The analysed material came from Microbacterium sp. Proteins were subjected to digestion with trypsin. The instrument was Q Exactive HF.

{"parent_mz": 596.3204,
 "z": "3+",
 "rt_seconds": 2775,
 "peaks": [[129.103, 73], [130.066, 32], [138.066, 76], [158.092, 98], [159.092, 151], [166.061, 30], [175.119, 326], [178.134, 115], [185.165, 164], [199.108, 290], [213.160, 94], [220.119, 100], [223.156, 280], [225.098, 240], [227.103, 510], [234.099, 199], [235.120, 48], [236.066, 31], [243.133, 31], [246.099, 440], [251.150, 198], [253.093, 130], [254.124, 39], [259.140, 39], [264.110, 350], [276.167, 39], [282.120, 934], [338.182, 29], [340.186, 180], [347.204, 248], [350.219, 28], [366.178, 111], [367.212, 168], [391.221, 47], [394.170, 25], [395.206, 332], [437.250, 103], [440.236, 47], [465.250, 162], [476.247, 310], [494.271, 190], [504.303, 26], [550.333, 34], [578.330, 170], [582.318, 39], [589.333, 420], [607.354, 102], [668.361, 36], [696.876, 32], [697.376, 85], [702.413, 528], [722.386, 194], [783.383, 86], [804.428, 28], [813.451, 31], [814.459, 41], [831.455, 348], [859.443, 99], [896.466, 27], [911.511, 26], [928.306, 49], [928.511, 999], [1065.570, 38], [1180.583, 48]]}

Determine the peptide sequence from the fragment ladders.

Precursor neutral mass is 1785.939 Da (m/z 596.3204, charge state 3+).

Beginning at water plus a proton (19.018), read the y ions from the C-terminus:
y1 175.119: +156.101 = R
y2 276.167: +101.048 = T
y3 347.204: +71.037 = A
y4 476.247: +129.043 = E
y5 589.333: +113.086 = L/I
y6 702.413: +113.080 = L/I
y7 831.455: +129.042 = E
y8 928.511: +97.056 = P
y9 1065.570: +137.059 = H
y10 1180.583: +115.013 = D
Last y ion to whole peptide (MH+): 606.36 = residues left unassigned

b ladder, starting at 1.007 for a proton, read from the N-terminus:
b? 282.120: +281.113 = residues left unassigned
b? 395.206: +113.086 = L/I
b? 494.271: +99.065 = V
b? 607.354: +113.083 = L/I
b? 722.386: +115.032 = D
b? 859.443: +137.057 = H

Result: {281.113}LVLDHPELLEATR, incomplete where a mass is shown. Each L may be isoleucine.

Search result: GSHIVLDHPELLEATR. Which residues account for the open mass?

281.113: GSH, 281.112 by calculation
Total: 1785.937 Da calculated, 1785.939 Da from the precursor.

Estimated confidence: 99%
Ions assigned: y1-NH3 158.092, y1 175.119, internal IV-CO 185.165, internal PE-CO 199.108, internal IV 213.160, internal HI-CO 223.156, internal SH 225.098, internal PE 227.103, internal HP 235.120, internal EL 243.133, internal HI 251.150, internal DH 253.093, a3 254.124, y2-NH3 259.140, b3-H2O 264.110, y2 276.167, b3 282.120, internal SHI 338.182, internal PEL 340.186, y3 347.204, internal HIV 350.219, internal LDH 366.178, a4 367.212, b4 395.206, internal SHIV 437.250, y4 476.247, b5 494.271, y5 589.333, b6 607.354, y12²⁺ 696.876, y6 702.413, b7 722.386, y7-H2O 813.451, y7 831.455, b8 859.443, y8 928.511, y9 1065.570, y10 1180.583